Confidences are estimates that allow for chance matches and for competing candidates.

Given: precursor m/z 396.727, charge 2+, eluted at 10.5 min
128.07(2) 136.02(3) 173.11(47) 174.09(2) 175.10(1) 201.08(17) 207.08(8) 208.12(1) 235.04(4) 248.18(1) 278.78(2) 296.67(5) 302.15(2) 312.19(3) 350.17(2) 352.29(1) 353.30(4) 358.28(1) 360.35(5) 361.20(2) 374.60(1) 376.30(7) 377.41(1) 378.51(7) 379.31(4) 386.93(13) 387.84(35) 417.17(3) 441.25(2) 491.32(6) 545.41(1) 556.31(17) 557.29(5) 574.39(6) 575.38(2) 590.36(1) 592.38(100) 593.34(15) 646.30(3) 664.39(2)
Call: SITDKTK - 99%
Formula: C33H61N9O13
Explained intensity: 73%
Organism: Clostridioides difficile
Precursor neutral mass: 791.439 Da
Ion assignments:
a2 173.11
b2 201.08
y2 248.18
y5++ 296.67
b3 302.15
y6++ 353.30
y3 376.30
y3 iso1 377.41
parent-H2O++ 387.84
b4 417.17
y4 491.32
y5-H2O 574.39
y5 592.38
y5 iso1 593.34
b6 646.30

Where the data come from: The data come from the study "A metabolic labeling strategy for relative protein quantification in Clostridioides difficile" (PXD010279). The origin of the sample is Clostridioides difficile 630. Sample conditions: strain: 630Δerm; material: cells; extract: cytosolic protein fraction; medium: brain heart infusion (BHI) complex medium; time: late exponential phase; internal standard: 15N-labelled cells grown on 15N-CDCM. The peptides come from proteins digested with trypsin. The spectra come from LTQ Orbitrap Velos, and fragmentation was by CID. The fragment scans are low resolution (about ±0.5 m/z).